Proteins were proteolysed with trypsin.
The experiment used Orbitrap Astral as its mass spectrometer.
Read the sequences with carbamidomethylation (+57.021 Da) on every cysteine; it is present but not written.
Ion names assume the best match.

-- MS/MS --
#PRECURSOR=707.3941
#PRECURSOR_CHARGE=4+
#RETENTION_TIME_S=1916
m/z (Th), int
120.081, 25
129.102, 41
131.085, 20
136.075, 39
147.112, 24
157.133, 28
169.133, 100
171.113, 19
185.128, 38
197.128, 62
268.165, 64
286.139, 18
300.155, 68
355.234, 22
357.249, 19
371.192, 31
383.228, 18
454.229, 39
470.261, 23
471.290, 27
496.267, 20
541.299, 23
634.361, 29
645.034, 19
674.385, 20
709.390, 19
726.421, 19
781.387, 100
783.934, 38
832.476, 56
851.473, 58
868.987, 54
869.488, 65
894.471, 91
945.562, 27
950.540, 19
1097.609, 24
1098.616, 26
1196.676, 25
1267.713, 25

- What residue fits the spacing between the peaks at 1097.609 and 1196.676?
  The gap amounts to 99.067; the matching residue is valine (V) at residue mass 99.068.

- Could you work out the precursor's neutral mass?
  Using (m/z − 1.00728) × 4, the mass is 2825.547 Da.

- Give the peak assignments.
  120.081,immonium F
129.102,y_1-H2O
136.075,immonium Y
147.112,y_1
157.133,internal-AI-CO
169.133,internal-PV-CO
171.113,internal-VA
185.128,internal-AI
197.128,internal-PV
268.165,internal-PVA
286.139,internal-AVD
300.155,internal-DAL
355.234,internal-ALAV
357.249,y_3
371.192,internal-DALA
383.228,internal-PTAI
471.290,y_4
496.267,b_9++
634.361,y_11++
645.034,y_18+++
726.421,y_13++
781.387,b_7
783.934,y_14++
851.473,y_7
868.987,y_16++
869.488,y_24+++
894.471,b_8
950.540,y_8
1097.609,y_9
1098.616,y_9 M+1
1196.676,y_10
1267.713,y_11

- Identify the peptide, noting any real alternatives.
  YGYKPTAIPVAVDALAVFVHKDNPIK (99%)

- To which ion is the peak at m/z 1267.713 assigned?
  Peak at m/z 1267.713, assigned y_11: the last 11 residues (AVFVHKDNPIK), charge 1+.